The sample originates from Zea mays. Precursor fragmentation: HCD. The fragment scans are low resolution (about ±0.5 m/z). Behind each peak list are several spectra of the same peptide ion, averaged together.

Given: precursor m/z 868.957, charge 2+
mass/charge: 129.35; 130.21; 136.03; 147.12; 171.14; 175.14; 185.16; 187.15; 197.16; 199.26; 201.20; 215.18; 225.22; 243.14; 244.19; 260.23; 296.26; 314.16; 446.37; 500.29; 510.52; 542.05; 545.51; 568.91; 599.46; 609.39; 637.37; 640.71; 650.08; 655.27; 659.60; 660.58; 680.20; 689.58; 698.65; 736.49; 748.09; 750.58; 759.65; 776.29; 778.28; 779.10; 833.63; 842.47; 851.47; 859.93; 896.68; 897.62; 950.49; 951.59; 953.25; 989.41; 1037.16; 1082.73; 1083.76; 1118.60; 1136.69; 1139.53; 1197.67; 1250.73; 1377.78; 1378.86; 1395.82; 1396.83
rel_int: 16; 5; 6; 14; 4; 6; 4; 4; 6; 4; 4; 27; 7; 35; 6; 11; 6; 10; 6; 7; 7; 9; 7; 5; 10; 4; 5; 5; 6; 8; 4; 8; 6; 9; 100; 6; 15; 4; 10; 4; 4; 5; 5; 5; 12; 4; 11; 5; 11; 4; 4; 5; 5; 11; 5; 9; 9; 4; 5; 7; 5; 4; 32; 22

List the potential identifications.
* ELVPTDGEHVDVSVIK, very strong, 99%

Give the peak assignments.
129.35 [y1-H2O]; 147.12 [y1]; 215.18 [a2]; 225.22 [b2-H2O]; 243.14 [b2]; 260.23 [y2]; 314.16 [a3]; 446.37 [y4]; 542.05 [y10 2+]; 545.51 [y5]; 599.46 [y11 2+]; 637.37 [b6-H2O]; 650.08 [y12 2+]; 655.27 [b6]; 660.58 [y6]; 689.58 [y13-H2O 2+]; 698.65 [y13 2+]; 748.09 [y14 2+]; 759.65 [y7]; 896.68 [y8]; 897.62 [y8 M+1]; 950.49 [a9]; 1082.73 [y10]; 1083.76 [y10 M+1]; 1197.67 [y11]; 1377.78 [y13-H2O]; 1395.82 [y13]; 1396.83 [y13 M+1]

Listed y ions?
y1, y2, y4, y5, y6, y7, y8, y10, y11, y12, y13 and y14.

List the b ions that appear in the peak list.
b2 and b6.

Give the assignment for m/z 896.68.
m/z: 896.68 | Ion: y8 | Description: the last 8 residues (HVDVSVIK), charge 1+